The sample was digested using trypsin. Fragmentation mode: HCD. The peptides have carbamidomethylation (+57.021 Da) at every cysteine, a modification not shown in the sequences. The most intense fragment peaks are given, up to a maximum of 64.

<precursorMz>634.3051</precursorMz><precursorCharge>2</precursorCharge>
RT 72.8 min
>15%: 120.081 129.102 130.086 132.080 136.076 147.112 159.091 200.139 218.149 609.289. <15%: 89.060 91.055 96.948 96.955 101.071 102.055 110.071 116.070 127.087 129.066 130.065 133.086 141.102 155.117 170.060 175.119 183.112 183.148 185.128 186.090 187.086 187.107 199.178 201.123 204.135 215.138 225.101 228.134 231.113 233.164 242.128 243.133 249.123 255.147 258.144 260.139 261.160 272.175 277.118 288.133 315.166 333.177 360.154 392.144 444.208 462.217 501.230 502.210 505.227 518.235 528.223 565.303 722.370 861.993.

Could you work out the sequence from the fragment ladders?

Neutral mass 1266.596 Da (precursor m/z 634.3051, 2+).

The y ions, taken from the C-terminus, build up from water plus a proton (19.018):
y1 147.112: +128.094 = K
y2 218.149: +71.037 = A
y3 333.177: +115.028 = D
y4 462.217: +129.040 = E
y5 609.289: +147.072 = F
y6 722.370: +113.081 = L/I
Subtracting the last y ion from MH+: 545.23 = a gap of unknown composition

What the steps support is <545.23>LFEDAK; they leave the rest open. Leu and Ile weigh the same, so both are written L.

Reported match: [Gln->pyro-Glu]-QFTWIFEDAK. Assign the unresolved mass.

- [Gln->pyro-Glu]-QFTW: calculated 545.227, observed 545.23
The peptide's calculated mass is 1266.592 Da.

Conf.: 99%
Marked peaks: y1 147.112; y2 218.149; y3 333.177; y4 462.217; y5 609.289; y6 722.370; b3 360.154; y1-H2O 129.102; y1-NH3 130.086; y2-H2O 200.139; y2-NH3 201.123; y3-H2O 315.166; y4-H2O 444.208; b4-H2O 528.223; a2 231.113; int(IF-CO) 233.164; int(FT) 249.123; int(TW-CO) 260.139; int(IF) 261.160; int(FE) 277.118; int(TW) 288.133; int(FED) 392.144; int(IFED) 505.227; immonium Q 101.071; immonium E 102.055; immonium F 120.081; immonium W 159.091